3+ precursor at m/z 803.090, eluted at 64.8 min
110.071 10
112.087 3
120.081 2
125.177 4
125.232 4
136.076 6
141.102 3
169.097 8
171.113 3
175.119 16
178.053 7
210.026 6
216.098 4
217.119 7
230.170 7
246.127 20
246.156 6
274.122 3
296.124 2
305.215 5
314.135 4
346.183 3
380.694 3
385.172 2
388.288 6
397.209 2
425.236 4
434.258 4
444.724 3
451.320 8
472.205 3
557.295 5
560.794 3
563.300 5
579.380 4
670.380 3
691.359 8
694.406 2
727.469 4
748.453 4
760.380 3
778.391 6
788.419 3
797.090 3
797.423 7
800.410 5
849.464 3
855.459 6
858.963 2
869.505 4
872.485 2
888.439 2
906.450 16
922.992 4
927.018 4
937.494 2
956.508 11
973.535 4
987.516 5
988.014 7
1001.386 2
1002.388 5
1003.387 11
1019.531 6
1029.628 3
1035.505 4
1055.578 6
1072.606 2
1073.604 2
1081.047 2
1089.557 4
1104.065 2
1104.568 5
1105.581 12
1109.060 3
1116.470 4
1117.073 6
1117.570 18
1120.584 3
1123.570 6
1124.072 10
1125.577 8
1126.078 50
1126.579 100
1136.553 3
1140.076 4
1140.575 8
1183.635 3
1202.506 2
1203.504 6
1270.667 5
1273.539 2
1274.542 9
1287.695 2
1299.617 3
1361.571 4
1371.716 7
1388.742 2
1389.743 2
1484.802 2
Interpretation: (+304.21)-EEQSQITSQVTGQIGWRR
P(correct): 0.90
Theoretical neutral mass: 2406.2576 Da
Explained intensity: 28%
Backbone bonds with an ion: 11 of 17
Protein: AP-2 complex subunit mu (Ap2m1, P84091)
Taxon: Mus musculus
Order taken from the database: S8-Q9, G12-R17
Matched peaks: {"immonium R-NH3": 112.087, "y1": 175.119, "tag ion": 305.215, "b1": 434.258, "y4-NH3": 557.295, "b2": 563.300, "y5-NH3": 670.380, "b3": 691.359, "b4-H2O": 760.380, "b4": 778.391, "precursor-H2O 3+": 797.090, "precursor-NH3 3+": 797.423, "y7-NH3": 855.459, "y15 2+": 858.963, "y7": 872.485, "b5-H2O": 888.439, "b5": 906.450, "y16 2+": 922.992, "y8-NH3": 956.508, "y8": 973.535, "y17 2+": 987.516, "y17 2+ isotope": 988.014, "b6": 1019.531, "y9-NH3": 1055.578, "y9": 1072.606, "y9 isotope": 1073.604, "b17 2+": 1117.073, "b7": 1120.584, "y10-NH3": 1183.635, "y11-NH3": 1270.667, "y11": 1287.695, "y12-NH3": 1371.716, "y12": 1388.742, "y12 isotope": 1389.743, "y13-NH3": 1484.802}

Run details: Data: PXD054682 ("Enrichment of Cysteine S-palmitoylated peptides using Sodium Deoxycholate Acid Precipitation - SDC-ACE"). The study covers Acyrthosiphon pisum and Mus musculus. Cleaved with trypsin. The spectra were recorded with HCD fragmentation.